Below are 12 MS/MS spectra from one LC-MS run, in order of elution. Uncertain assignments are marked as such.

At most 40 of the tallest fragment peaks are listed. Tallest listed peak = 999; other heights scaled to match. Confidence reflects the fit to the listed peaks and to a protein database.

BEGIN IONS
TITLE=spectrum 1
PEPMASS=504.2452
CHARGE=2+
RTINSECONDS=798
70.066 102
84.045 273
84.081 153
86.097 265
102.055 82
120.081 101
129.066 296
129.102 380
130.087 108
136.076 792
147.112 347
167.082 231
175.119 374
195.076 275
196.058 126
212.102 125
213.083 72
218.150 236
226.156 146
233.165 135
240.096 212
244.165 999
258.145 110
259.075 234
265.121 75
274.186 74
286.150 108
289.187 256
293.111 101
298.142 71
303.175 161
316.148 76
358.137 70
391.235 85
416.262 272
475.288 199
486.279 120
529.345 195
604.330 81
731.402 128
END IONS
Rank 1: EM[Oxidation]SDIIQR, probability 99%
Fragment annotation:
* 175.12 = y1+
* 303.18 = y2+
* 416.26 = y3+
* 529.35 = y4+
* 731.40 = y6+
* 286.15 = y2-NH3+
* 259.08 = b2-H2O+
* 102.06 = a1+
* 298.14 = int. SDI-H2O
* 316.15 = int. SDI
* 84.05 = immonium E-H2O
* 86.10 = immonium L/I

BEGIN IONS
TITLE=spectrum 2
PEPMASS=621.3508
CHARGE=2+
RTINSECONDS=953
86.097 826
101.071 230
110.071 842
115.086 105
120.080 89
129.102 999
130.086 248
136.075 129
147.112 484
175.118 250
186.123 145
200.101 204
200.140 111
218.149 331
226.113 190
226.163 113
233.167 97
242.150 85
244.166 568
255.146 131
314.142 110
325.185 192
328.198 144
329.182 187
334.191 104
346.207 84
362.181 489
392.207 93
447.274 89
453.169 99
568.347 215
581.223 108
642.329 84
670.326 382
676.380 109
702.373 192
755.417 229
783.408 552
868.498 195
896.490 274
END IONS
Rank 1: NRAEAGALLQAK, probability 90%
Fragment annotation:
* 147.11 = y1+
* 218.15 = y2+
* 346.21 = y3+
* 670.33 = b7+
* 783.41 = b8+
* 392.21 = b8++
* 896.49 = b9+
* 129.10 = y1-H2O+
* 130.09 = y1-NH3+
* 200.14 = y2-H2O+
* 328.20 = y3-H2O+
* 329.18 = y3-NH3+
* 642.33 = a7+
* 755.42 = a8+
* 868.50 = a9+
* 200.10 = int. AGA
* 242.15 = int. GAL
* 86.10 = immonium L/I
* 101.07 = immonium Q

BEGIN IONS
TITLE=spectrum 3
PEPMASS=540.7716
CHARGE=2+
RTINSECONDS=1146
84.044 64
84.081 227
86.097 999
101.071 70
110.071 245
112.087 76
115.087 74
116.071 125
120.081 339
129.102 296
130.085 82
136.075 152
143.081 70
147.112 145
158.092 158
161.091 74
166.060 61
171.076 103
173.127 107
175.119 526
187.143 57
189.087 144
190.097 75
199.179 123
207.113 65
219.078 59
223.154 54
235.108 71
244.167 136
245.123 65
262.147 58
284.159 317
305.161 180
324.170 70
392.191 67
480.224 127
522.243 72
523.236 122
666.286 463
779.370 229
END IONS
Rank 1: STIIGESMSR, probability 99%
Fragment annotation:
* 175.12 = y1+
* 262.15 = y2+
* 480.22 = y4+
* 666.29 = y6+
* 779.37 = y7+
* 189.09 = b2+
* 158.09 = y1-NH3+
* 245.12 = y2-NH3+
* 171.08 = b2-H2O+
* 284.16 = b3-H2O+
* 161.09 = a2+
* 219.08 = int. SM
* 84.04 = immonium E-H2O
* 86.10 = immonium L/I
* 112.09 = immonium R-NH3

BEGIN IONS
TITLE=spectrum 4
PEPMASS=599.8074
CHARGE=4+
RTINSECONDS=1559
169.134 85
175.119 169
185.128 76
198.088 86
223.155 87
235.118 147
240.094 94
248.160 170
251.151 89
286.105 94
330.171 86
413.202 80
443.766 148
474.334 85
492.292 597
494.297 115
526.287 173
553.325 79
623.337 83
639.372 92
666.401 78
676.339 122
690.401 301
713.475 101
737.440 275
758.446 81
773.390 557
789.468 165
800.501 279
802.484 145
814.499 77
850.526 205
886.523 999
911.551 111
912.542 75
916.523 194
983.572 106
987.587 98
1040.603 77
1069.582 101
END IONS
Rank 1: GLYDGPVHEVM[Oxidation]LPAKPGSGTQAR, probability 60%
Fragment annotation:
* 175.12 = y1+
* 676.34 = y7+
* 773.39 = y8+
* 1069.58 = y11+
* 526.29 = y11-H2O++

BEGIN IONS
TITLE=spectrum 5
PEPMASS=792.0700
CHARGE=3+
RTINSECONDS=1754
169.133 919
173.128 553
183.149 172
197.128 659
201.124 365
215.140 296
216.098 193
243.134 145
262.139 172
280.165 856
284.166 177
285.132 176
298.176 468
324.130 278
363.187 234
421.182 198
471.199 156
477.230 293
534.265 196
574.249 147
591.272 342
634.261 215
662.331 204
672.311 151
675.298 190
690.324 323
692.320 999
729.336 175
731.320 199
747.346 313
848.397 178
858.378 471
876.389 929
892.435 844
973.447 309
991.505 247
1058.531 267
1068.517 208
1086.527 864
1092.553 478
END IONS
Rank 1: EIYFHGEPIPVTVTVTNNTDK, probability 99%
Fragment annotation:
* 262.14 = y2+
* 363.19 = y3+
* 477.23 = y4+
* 591.27 = y5+
* 692.32 = y6+
* 892.44 = y8+
* 991.51 = y9+
* 1092.55 = y10+
* 243.13 = b2+
* 690.32 = b5+
* 747.35 = b6+
* 876.39 = b7+
* 973.45 = b8+
* 1086.53 = b9+
* 574.25 = y5-NH3+
* 675.30 = y6-NH3+
* 672.31 = b5-H2O+
* 729.34 = b6-H2O+
* 858.38 = b7-H2O+
* 1068.52 = b9-H2O+
* 215.14 = a2+
* 662.33 = a5+
* 848.40 = a7+
* 1058.53 = a9+
* 169.13 = int. PV-CO
* 173.13 = int. VT-CO
* 197.13 = int. PV
* 201.12 = int. VT
* 216.10 = int. TN
* 280.17 = int. PVT-H2O
* 285.13 = int. FH
* 298.18 = int. PVT
* 324.13 = int. HGE
* 421.18 = int. HGEP
* 471.20 = int. FHGE

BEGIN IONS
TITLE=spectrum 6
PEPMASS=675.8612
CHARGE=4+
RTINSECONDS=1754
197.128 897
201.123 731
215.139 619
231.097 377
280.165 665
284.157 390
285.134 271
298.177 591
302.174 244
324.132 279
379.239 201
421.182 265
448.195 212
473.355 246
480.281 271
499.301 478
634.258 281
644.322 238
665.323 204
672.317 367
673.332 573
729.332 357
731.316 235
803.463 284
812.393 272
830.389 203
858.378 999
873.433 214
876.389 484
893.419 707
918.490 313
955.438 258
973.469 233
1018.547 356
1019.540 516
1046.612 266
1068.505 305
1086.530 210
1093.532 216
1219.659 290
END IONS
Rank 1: EIYFHGEPIPVTVTVTNNTDKVVK, probability 60%
Fragment annotation:
* 803.46 = y7+
* 1018.55 = y9+
* 876.39 = b7+
* 1086.53 = b9+
* 672.32 = b5-H2O+
* 729.33 = b6-H2O+
* 858.38 = b7-H2O+
* 955.44 = b8-H2O+
* 1068.51 = b9-H2O+
* 215.14 = a2+
* 280.17 = int. PVT-H2O
* 298.18 = int. PVT
* 324.13 = int. HGE
* 421.18 = int. HGEP
* 448.20 = int. YFH

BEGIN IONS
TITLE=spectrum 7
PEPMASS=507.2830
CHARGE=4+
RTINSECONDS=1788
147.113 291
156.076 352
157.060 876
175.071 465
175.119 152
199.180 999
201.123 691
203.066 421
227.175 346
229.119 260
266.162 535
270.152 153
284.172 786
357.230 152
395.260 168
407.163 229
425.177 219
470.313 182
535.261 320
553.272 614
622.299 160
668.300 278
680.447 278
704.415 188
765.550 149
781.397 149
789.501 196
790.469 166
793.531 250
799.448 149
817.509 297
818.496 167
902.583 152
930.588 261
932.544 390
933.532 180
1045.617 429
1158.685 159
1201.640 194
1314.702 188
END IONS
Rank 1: SDILLSLRPLHIDGPDHK, probability 90%
Fragment annotation:
* 147.11 = y1+
* 284.17 = y2+
* 553.27 = y5+
* 668.30 = y6+
* 799.45 = y14++
* 203.07 = b2+
* 266.16 = y2-H2O+
* 535.26 = y5-H2O+
* 175.07 = a2+

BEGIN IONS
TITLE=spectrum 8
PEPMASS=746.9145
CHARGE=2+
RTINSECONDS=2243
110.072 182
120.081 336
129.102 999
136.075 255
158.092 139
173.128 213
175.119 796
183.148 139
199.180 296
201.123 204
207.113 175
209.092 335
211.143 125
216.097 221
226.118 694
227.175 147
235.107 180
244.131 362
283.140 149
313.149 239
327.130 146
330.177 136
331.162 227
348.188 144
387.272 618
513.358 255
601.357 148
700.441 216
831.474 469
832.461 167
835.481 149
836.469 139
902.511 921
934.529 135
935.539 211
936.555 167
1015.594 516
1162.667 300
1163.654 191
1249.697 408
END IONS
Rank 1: DKSFLAMVVDIVR, probability 99%
Fragment annotation:
* 175.12 = y1+
* 387.27 = y3+
* 700.44 = y6+
* 831.47 = y7+
* 902.51 = y8+
* 1015.59 = y9+
* 1162.67 = y10+
* 1249.70 = y11+
* 244.13 = b2+
* 331.16 = b3+
* 158.09 = y1-NH3+
* 226.12 = b2-H2O+
* 313.15 = b3-H2O+
* 207.11 = int. SF-CO
* 235.11 = int. SF
* 120.08 = immonium F

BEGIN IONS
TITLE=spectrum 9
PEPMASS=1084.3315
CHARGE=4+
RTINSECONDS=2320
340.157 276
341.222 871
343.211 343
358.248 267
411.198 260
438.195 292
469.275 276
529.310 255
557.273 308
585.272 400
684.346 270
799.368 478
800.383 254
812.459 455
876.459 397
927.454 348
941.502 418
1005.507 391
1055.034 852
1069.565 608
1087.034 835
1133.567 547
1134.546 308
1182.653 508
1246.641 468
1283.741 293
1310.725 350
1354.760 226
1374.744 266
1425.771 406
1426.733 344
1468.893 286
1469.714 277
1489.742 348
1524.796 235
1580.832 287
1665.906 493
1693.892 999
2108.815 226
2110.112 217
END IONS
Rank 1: LVQQPQNASTFINRPALGILPPENFVDKLQESLM[Oxidation]SVAPR, probability 90%
Fragment annotation:
* 343.21 = y3+
* 529.31 = y5+
* 876.46 = y8+
* 1005.51 = y9+
* 1133.57 = y10+
* 1246.64 = y11+
* 1374.74 = y12+
* 1489.74 = y13+
* 1087.03 = y19++
* 341.22 = b3+
* 469.28 = b4+
* 1182.65 = b32+++
* 812.46 = y8-CH4SO+
* 941.50 = y9-CH4SO+
* 1069.57 = y10-CH4SO+
* 1425.77 = y13-CH4SO+
* 1580.83 = b14-NH3+
* 411.20 = int. PQNA
* 585.27 = int. PPENF

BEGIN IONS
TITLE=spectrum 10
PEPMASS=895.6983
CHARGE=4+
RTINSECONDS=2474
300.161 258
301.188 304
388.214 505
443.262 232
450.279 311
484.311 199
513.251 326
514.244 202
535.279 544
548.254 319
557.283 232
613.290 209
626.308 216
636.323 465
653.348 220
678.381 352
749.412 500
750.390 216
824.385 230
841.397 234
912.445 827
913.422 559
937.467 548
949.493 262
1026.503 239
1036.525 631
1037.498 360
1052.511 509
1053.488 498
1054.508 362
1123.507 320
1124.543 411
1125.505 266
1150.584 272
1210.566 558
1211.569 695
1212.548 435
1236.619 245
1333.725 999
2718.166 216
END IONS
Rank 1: TGALEGPEVDGFVKDMMELVQPSISGVDLDKFR, probability 60%
Fragment annotation:
* 450.28 = y3+
* 678.38 = y5+
* 949.49 = y8+
* 1036.53 = y9+
* 1236.62 = y11+
* 1333.73 = y12+
* 626.31 = b7+
* 388.21 = y6-H2O++

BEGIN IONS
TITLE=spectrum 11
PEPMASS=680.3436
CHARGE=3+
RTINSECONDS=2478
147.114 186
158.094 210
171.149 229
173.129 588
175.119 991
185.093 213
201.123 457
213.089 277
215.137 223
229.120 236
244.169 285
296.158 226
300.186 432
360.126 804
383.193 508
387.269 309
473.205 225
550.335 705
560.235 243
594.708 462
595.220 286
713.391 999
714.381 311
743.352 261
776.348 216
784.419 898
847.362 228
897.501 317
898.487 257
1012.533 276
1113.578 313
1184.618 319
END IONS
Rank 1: [Gln->pyro-Glu]-QALSPDM[Oxidation]LATDLAYYLVR, probability 99%
Fragment annotation:
* 175.12 = y1+
* 387.27 = y3+
* 550.34 = y4+
* 713.39 = y5+
* 784.42 = y6+
* 897.50 = y7+
* 1012.53 = y8+
* 1113.58 = y9+
* 1184.62 = y10+
* 296.16 = b3+
* 383.19 = b4+
* 158.09 = y1-NH3+
* 473.21 = int. PDM[Oxidation]L

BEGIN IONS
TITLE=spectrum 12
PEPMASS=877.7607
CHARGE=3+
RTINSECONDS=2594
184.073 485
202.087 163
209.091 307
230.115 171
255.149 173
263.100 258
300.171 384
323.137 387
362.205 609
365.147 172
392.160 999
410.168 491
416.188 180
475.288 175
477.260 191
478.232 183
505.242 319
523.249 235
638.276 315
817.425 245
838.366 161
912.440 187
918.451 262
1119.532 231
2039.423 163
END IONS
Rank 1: [Gln->pyro-Glu]-QPNSLDFATQWLEEATNDLLSQK, probability 90%
Fragment annotation:
* 362.21 = y3+
* 475.29 = y4+
* 817.43 = y7+
* 209.09 = b2+
* 323.14 = b3+
* 410.17 = b4+
* 523.25 = b5+
* 638.28 = b6+
* 392.16 = b4-H2O+
* 505.24 = b5-H2O+
* 838.37 = b8-H2O+
* 230.12 = int. TQ
* 300.17 = int. WL

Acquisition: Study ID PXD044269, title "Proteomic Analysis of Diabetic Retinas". The sample under study is from Mus musculus. Recorded for this sample: strain: C57BL/6J; material: retina; extract: global proteome (no glycan enrichment). Digest: trypsin. Instrument: LTQ Orbitrap Velos, HCD.